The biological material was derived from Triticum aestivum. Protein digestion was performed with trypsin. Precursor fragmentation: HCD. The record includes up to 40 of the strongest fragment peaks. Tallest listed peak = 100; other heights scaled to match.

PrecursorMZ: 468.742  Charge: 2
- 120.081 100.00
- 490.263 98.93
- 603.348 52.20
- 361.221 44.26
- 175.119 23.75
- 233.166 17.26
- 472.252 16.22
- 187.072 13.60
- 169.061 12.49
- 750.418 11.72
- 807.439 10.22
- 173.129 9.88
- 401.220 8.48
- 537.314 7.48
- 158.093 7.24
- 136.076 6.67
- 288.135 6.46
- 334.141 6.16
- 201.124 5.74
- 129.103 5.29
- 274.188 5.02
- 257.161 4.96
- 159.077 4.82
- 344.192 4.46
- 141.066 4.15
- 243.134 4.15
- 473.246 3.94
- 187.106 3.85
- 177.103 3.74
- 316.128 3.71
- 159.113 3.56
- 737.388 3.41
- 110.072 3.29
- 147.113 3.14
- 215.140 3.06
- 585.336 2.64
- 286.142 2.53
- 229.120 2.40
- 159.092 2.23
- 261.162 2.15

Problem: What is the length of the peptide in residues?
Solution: The peptide is 8 residues long.

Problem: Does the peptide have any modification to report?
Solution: Negative.

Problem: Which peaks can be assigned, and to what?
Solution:
120.081  Imm-F
158.093  y1-17
159.077  a2
169.061  b2-18
175.119  y1
187.072  b2
215.140  int(IE-28)
233.166  int(FI-28)
243.134  int(IE)
257.161  y2-17
261.162  int(FI)
274.188  y2
316.128  b3-18
334.141  b3
344.192  y3-17
361.221  y3
472.252  y4-18
490.263  y4
585.336  y5-18
603.348  y5
750.418  y6
807.439  y7

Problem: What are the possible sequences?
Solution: EGFIESVR, probability 0.99

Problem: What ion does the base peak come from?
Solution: The peak at m/z 120.081 is assigned to Imm-F, which represents the immonium ion of phenylalanine.

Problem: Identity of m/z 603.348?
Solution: What appears at m/z 603.348 is y5, namely the last 5 residues (IESVR), charge 1+.

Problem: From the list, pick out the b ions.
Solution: b2 and b3.

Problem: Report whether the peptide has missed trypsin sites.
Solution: Missed cleavages: none.